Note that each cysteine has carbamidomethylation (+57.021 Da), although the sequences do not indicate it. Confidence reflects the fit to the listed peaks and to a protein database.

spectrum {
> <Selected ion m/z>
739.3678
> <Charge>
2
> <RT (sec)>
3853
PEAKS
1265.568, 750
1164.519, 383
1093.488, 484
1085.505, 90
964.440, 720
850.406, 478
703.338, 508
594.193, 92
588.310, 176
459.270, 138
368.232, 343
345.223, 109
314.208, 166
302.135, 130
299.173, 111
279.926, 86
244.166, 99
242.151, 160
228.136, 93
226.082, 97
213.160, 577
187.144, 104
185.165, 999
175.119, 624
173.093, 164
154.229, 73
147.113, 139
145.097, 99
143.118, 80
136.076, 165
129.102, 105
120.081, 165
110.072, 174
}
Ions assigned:
120.08  imm(F)
145.10  int TA-CO
173.09  int TA
175.12  y1
185.17  a2
213.16  b2
302.14  int TAE
314.21  b3
345.22  y3
459.27  y4
588.31  y5
703.34  y6
850.41  y7
964.44  y8
1093.49  y9
1164.52  y10
1265.57  y11
Sequences that fit: {"LVTAENFDENAVR": "99%"}
Modified residues: none
Formula: C63H100N18O23
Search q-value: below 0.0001
Protein match: Periplasmic protein CpxP (cpxP, P0AE85)
Position in protein: 84-96
Organism: Escherichia coli

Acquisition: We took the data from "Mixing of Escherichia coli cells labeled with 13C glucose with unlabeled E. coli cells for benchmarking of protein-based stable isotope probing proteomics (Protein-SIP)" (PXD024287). Taxon: Escherichia coli. Recorded for this sample: strain: K-12; material: cell pellet; medium: M9 minimal medium with glucose. Cleavage enzyme: trypsin. Fragmentation by HCD; spectra measured on Q Exactive Plus.